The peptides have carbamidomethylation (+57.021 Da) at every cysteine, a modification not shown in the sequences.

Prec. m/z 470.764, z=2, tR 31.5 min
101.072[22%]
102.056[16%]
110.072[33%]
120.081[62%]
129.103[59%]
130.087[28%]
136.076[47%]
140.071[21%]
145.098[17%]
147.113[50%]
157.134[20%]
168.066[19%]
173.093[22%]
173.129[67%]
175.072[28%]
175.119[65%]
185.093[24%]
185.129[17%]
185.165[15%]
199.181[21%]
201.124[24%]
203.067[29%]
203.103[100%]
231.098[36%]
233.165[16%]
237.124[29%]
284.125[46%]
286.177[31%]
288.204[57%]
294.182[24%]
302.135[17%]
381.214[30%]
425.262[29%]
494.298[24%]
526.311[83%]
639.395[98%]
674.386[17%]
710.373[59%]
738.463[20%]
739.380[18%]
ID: DSVLTHLR
Match confidence: 0.99
Molecular formula: C40H69N13O13 | Calculated mass: 939.5138 Da | Bonds covered: 6 of 7 | Taxon: Mus musculus | Measured neutral mass: 939.513 Da | Residues whose order the peaks leave open: D1-S2
Fragment annotation:
y1 +R	175.12
y2 +L	288.20
y3 +H	425.26
y4 +T	526.31
y5 +L	639.40
y6 +V	738.46
b2 +DS	203.07
b3 +V	302.14
b3-H2O	284.13
a2	175.07
immonium H	110.07

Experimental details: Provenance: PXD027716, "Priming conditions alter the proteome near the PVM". In terms of species, the sample is from Mus musculus. The sample: strain: T. gondii ME49 expressing GFP and luciferase; material: bone marrow-derived dendritic cells; treatment: Toxoplasma gondii infection; time: 2 h post-infection. Peptides were produced with trypsin as the protease. Instrument: Q Exactive HF (fragmentation by HCD).